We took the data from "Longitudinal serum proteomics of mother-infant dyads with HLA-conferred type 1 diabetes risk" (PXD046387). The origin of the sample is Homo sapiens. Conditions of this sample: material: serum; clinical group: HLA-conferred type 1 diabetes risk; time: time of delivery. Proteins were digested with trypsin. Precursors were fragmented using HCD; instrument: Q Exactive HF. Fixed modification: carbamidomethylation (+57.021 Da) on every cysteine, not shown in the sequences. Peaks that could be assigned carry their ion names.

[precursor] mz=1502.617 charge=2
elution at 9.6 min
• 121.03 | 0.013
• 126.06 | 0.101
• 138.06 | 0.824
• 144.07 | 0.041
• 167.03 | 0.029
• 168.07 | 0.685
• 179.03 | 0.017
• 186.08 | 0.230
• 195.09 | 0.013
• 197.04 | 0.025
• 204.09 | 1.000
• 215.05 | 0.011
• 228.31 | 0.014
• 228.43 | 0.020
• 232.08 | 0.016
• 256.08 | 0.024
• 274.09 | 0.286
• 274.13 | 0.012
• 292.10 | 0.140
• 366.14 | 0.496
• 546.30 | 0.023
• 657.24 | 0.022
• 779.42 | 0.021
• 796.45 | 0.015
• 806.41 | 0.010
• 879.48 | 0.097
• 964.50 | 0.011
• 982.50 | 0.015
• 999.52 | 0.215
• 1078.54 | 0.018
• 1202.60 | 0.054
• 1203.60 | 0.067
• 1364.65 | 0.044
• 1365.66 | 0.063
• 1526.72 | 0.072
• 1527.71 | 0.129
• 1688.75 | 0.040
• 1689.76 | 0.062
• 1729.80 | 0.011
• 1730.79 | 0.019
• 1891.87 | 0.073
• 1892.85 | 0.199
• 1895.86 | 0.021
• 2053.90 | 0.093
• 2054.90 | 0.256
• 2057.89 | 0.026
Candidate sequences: no reliable match